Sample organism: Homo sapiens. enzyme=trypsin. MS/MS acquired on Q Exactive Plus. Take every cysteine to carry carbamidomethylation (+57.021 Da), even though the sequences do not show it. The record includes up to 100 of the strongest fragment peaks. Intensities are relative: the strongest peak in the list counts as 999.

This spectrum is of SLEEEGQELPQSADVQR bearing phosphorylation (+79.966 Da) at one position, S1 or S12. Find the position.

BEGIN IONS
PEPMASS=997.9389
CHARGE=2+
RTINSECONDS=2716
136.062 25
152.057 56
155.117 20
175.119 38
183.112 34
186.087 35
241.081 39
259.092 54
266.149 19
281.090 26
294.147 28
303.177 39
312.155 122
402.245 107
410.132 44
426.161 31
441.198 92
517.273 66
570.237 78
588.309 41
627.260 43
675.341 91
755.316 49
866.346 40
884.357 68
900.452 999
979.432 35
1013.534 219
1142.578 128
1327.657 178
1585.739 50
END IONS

y8 at 900.452, y9 at 1013.534 and y12 at 1327.657 will fit S1 but will not fit S12. Modification site S1, peptide S(ph)LEEEGQELPQSADVQR.

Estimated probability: 99%
Marked peaks: y1 at 175.119 | b2-H3PO4 at 183.112 | GQ internal at 186.087 | EE-H2O internal at 241.081 | EE internal at 259.092 | b2 at 281.090 | y2 at 303.177 | b3-H3PO4 at 312.155 | y3 at 402.245 | b3 at 410.132 | b4-H3PO4 at 441.198 | y4 at 517.273 | b5-H3PO4 at 570.237 | y5 at 588.309 | b6-H3PO4 at 627.260 | y6 at 675.341 | b7-H3PO4 at 755.316 | b8-H3PO4 at 884.357 | y8 at 900.452 | y9 at 1013.534 | y10 at 1142.578 | y12 at 1327.657 | y14 at 1585.739